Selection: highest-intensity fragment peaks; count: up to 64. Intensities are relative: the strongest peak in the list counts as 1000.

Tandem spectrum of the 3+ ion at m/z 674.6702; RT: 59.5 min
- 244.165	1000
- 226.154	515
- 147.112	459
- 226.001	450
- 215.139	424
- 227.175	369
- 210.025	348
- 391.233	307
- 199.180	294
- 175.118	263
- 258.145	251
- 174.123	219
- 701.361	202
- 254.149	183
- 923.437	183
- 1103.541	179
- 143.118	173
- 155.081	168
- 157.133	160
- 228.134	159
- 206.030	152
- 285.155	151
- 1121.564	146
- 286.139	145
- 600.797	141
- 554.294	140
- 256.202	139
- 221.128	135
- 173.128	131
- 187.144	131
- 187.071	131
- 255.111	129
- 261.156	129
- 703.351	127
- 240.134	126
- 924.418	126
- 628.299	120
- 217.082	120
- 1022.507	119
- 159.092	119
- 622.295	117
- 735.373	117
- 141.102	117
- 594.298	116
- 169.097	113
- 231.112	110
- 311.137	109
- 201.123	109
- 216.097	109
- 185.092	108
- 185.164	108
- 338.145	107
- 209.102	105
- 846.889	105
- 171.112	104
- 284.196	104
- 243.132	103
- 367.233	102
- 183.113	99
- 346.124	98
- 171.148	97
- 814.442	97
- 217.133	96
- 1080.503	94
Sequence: (+57.02)-VQEAHLTEDQIFYFPK
Conf.: 70%
Fragment assignments: 244.165 y(2), 226.154 y(2)-H2O, 147.112 y(1), 391.233 y(3), 701.361 y(5), 285.155 b(2), 554.294 y(4), 622.295 b(5), 735.373 b(6), 594.298 a(5), 338.145 int EAH, 346.124 int TED, 814.442 y(6), 1080.503 b(9)

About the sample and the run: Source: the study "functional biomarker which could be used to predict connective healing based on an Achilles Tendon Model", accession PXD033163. Sampled organism(s): Homo sapiens. Sample details: material: Achilles tendon biopsy; clinical group: acute Achilles tendon rupture; method: C18 nanoLC, Q Exactive HF, data-dependent HCD. Cleaved with trypsin. The fragmentation method was HCD.